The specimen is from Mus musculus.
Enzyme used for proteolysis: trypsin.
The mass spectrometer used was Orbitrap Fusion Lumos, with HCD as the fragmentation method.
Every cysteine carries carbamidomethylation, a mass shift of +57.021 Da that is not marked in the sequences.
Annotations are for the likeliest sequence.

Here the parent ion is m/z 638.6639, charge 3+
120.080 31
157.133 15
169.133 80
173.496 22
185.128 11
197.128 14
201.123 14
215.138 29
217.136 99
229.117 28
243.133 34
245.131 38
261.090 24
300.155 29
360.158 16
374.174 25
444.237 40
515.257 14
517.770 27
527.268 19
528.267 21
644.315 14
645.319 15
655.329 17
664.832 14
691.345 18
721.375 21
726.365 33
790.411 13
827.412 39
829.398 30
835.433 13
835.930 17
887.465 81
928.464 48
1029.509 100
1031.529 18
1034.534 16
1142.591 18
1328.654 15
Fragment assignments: internal AI-CO at 157.13, internal AI at 185.13, internal IT-H2O at 197.13, internal EV-CO at 201.12, internal IT at 215.14, a(2) at 217.14, internal EV at 229.12, b(2) at 245.13, internal ME at 261.09, internal IDA at 300.16, internal MEV at 360.16, b(3) at 374.17, y(9)++ at 515.26, y(4) at 527.27, y(5) at 655.33, y(12)++ at 664.83, y(13)++ at 721.38, y(6) at 726.37, y(7) at 827.41, y(15)++ at 835.43, y(15)++ 13C at 835.93, y(8) at 928.46, y(9) at 1029.51, y(10) at 1142.59, y(12) at 1328.65
ID: IMEVIDAITTTAQSHQR (firm)
Modified residues: none | Molecular formula: C80H136N24O28S | Theoretical neutral mass: 1912.9677 Da | Error: +1.2 ppm | Explained intensity: 61% | Cleavages seen: 11 of 16 | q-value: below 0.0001 | Source protein: ATP-dependent 6-phosphofructokinase, liver type (Pfkl, P12382) | Residues: 185-201 | Observed mass: 1912.970 Da | Order taken from the database: I1-M2, D6-A7, S14-R17